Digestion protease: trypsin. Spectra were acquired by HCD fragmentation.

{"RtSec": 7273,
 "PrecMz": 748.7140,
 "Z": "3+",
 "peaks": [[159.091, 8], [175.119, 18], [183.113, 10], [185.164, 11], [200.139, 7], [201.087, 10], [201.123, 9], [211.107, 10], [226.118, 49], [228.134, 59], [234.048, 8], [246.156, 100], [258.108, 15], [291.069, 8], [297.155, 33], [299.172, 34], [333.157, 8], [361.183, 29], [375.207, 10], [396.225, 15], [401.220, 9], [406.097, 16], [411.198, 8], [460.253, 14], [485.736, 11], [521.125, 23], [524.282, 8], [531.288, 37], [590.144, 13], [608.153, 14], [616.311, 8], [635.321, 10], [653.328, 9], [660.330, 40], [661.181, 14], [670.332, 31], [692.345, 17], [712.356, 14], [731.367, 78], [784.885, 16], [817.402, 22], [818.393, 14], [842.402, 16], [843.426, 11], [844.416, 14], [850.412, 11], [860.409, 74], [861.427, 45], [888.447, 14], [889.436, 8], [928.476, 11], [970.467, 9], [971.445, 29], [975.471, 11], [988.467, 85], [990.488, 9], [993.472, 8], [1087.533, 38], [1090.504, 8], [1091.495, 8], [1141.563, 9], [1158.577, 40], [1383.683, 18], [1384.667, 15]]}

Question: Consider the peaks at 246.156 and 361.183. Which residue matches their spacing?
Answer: The difference is 115.027, which corresponds to aspartate (D), residue mass 115.027.

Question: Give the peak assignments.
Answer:
y_1: 175.119
int SL-H2O: 183.113
a_2: 200.139
int EA: 201.087
int SL: 201.123
b_2-NH3: 211.107
int PQ: 226.118
b_2: 228.134
y_2: 246.156
int QE: 258.108
int PQA: 297.155
b_3: 299.172
int NAF: 333.157
y_3: 361.183
int PQAV: 396.225
int NPQA: 411.198
y_4: 460.253
y_9-H2O^2: 485.736
int PQAVQ: 524.282
y_5: 531.288
b_6-H2O: 616.311
int PQAVQE: 653.328
y_6: 660.330
y_13^2: 692.345
y_7: 731.367
y_8-H2O: 842.402
b_8-NH3: 844.416
y_8: 860.409
y_9-H2O: 970.467
y_9-NH3: 971.445
y_9: 988.467
y_10: 1087.533
y_11: 1158.577
y_13: 1383.683

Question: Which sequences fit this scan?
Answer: LNAFTSLNPQAVQEAEAVDAR
Est. probability: 0.99
Next best: none

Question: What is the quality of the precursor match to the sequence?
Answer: The expected m/z is 748.7134, making the error +0.9 ppm.

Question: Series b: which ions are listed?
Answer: b2 and b3.

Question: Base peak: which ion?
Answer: m/z 246.156, ion y_2, the last 2 residues (AR), charge 1+.

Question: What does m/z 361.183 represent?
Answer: The peak at m/z 361.183 comes from y_3, that is, the last 3 residues (DAR), charge 1+.